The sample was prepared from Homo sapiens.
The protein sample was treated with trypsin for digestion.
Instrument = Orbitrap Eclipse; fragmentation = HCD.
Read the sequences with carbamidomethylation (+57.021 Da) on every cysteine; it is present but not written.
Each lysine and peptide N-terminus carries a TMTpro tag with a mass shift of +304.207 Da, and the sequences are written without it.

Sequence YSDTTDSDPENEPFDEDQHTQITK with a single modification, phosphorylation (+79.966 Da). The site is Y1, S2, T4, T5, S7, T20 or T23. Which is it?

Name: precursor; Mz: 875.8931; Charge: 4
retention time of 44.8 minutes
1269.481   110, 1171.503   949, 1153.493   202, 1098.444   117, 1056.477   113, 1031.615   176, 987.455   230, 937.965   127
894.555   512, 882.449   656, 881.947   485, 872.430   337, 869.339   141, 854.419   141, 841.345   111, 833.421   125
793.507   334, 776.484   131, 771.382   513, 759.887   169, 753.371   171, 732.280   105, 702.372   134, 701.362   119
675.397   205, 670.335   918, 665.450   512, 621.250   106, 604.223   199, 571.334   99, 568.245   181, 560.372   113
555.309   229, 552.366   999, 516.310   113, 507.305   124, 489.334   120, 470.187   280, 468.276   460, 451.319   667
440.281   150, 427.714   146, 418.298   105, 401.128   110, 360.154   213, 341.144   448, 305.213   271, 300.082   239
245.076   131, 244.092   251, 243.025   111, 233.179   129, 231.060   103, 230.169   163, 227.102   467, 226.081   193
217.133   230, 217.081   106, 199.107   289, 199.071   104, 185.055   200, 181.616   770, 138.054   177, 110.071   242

The modification resides on S7; written in full, YSDTTDS(+79.97)DPENEPFDEDQHTQITK. For b5 at 872.430 and b6 at 987.455, S7 gives a match and placement on T5 gives none. The ions b4 at 771.382, b5 at 872.430 and b6 at 987.455 fit S7 and not T4. When tested against b3 at 670.335, b4 at 771.382 and b5 at 872.430, the placement at S7 holds and the placement at S2 does not.

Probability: 99%
Assigned peaks:
  110.071 H immonium
  199.071 internal DT-H2O
  199.107 internal PE-CO
  217.081 internal DT
  226.081 internal EN-H2O
  227.102 internal PE
  244.092 internal EN
  245.076 internal DE
  305.213 tag ion
  341.144 internal PEN
  360.154 internal PFD
  440.281 a1
  451.319 y1
  468.276 b1
  470.187 internal PENE
  507.305 y6-H2O++
  516.310 y6++
  552.366 y2
  555.309 b2
  571.334 y7-H2O++
  604.223 internal PFDED
  665.450 y3
  670.335 b3
  702.372 y9++
  732.280 internal PFDEDQ
  753.371 b4-H2O
  759.887 y10++
  771.382 b4
  776.484 y4-NH3
  793.507 y4
  833.421 y11++
  854.419 b5-H2O
  872.430 b5
  881.947 y12++
  882.449 y12++ iso1
  894.555 y5
  987.455 b6
  1031.615 y6
  1056.477 b7-H3PO4
  1171.503 b8-H3PO4
  1269.481 b8